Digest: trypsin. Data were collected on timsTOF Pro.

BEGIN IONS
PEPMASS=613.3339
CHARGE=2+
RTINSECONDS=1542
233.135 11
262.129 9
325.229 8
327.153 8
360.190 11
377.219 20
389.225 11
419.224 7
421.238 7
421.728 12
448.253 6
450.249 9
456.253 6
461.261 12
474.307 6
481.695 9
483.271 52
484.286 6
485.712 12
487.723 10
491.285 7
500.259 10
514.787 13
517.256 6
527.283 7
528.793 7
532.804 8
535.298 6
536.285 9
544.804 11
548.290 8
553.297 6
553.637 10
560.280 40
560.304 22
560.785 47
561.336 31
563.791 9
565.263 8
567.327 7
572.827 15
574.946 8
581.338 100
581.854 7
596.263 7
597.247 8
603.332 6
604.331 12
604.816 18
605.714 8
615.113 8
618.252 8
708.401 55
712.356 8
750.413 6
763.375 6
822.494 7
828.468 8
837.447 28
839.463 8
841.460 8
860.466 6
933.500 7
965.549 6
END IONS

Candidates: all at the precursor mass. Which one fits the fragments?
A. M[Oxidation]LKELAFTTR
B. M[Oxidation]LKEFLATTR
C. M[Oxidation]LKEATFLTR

B. Matched b and y ions by option: 7 for A, 9 for B and 6 for C.

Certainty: secure
Ions assigned:
m/z 233.135: a2
m/z 360.190: y3-17
m/z 377.219: y3
m/z 389.225: b3
m/z 419.224: y7^2
m/z 448.253: y4
m/z 483.271: y8^2
m/z 500.259: b4-18
m/z 561.336: y5
m/z 581.338: parent-64^2
m/z 604.331: parent-18^2
m/z 604.816: parent-17^2
m/z 708.401: y6
m/z 837.447: y7
m/z 965.549: y8